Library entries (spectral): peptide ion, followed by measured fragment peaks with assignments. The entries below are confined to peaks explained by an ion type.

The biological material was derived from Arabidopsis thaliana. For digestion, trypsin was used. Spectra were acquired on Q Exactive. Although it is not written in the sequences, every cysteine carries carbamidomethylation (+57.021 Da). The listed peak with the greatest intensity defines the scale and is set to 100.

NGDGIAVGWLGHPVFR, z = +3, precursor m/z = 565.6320
413.237|11.4[y7²⁺] 506.284|11.4[y8²⁺] 518.312|53.3[y4] 534.790|26.8[y9²⁺] 584.325|14.0[y10²⁺] 619.842|23.1[y11²⁺]
655.375|14.8[y5] 712.392|81.4[y6] 825.475|55.7[y7] 1011.555|17.0[y8] 1068.578|100.0[y9] 1167.646|19.8[y10]
P(correct): 0.99

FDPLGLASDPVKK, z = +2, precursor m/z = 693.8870
562.839|89.8[y11²⁺] 620.350|20.9[y12²⁺] 673.395|19.8[y6] 744.432|46.5[y7] 857.516|18.5[y8] 914.534|100.0[y9]
1027.621|28.5[y10] 1124.667|77.2[y11] 1239.687|18.1[y12]
P(correct): 0.99

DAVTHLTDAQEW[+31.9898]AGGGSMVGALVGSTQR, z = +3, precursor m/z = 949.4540
491.265|8.9[y4] 524.245|4.3[b5] 548.283|34.4[y5] 591.270|3.8[b11²⁺] 637.330|4.2[b6] 647.351|24.8[y6]
700.305|3.0[b12²⁺] 738.383|6.8[b7] 760.441|15.6[y7] 821.369|3.4[b16²⁺] 831.473|13.8[y8] 853.402|11.2[b8]
855.875|7.2[b17-H2O²⁺] 864.880|9.3[b17²⁺] 871.466|4.1[y9-NH3] 888.493|100.0[y9] 924.449|17.8[b9] 987.564|39.9[y10]
1008.439|5.0[b20²⁺] 1035.456|3.0[b10-NH3] 1052.503|24.7[b10] 1118.603|18.6[y11] 1181.548|29.8[b11] 1205.630|9.7[y12]
1262.648|13.1[y13] 1319.671|7.3[y14] 1358.697|7.4[y15-H2O] 1376.701|36.1[y15] 1399.618|32.1[b12] 1447.721|7.4[y16]
1470.655|17.6[b13] 1527.700|8.2[b14]
P(correct): 0.90